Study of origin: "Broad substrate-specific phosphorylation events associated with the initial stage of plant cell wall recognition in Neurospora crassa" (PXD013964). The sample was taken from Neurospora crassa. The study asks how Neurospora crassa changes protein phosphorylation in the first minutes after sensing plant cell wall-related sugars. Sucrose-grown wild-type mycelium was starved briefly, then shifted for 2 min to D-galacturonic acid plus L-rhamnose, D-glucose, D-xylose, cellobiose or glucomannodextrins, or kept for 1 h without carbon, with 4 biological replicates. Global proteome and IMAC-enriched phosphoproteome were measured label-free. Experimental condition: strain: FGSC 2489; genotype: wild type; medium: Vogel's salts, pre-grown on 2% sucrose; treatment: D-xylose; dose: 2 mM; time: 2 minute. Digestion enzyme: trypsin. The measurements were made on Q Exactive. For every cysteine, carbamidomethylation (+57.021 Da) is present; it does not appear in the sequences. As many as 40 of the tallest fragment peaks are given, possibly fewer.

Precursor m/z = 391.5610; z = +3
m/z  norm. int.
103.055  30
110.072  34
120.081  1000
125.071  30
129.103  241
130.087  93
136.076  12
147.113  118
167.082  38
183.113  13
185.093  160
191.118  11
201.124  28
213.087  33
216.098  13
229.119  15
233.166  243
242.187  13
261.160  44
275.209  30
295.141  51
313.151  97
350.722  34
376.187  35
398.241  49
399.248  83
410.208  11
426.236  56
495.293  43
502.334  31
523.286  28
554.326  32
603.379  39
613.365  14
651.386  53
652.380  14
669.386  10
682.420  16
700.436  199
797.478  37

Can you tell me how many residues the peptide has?
The peptide is 10 residues long.

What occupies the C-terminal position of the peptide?
Lysine, written K.

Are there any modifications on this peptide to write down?
No, none.

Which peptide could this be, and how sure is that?
FLDPPTNLKK
Reliability: near certain

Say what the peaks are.
120.081 -> imm. F, 129.103 -> y1-H2O, 130.087 -> y1-NH3, 147.113 -> y1, 185.093 -> DP-CO internal, 201.124 -> LD-CO internal, 213.087 -> DP internal, 216.098 -> TN internal, 229.119 -> LD internal, 233.166 -> a2, 242.187 -> LK internal, 261.160 -> b2, 275.209 -> y2, 295.141 -> PTN-H2O internal, 313.151 -> PTN internal, 350.722 -> y6++, 376.187 -> b3, 399.248 -> y7++, 426.236 -> PTNL internal, 502.334 -> y4, 523.286 -> PPTNL internal, 554.326 -> PTNLK internal, 603.379 -> y5, 651.386 -> PPTNLK internal, 682.420 -> y6-H2O, 700.436 -> y6

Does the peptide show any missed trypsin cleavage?
1 found, after K9.

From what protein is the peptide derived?
Methylenetetrahydrofolate dehydrogenase [NAD(+)] (NCU00963, V5IRP0), residues 142 to 151.

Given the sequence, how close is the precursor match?
Expected m/z 391.5606; deviation +0.9 ppm.

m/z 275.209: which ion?
mz=275.209; ion=y2; description=the last 2 residues (KK), charge 1+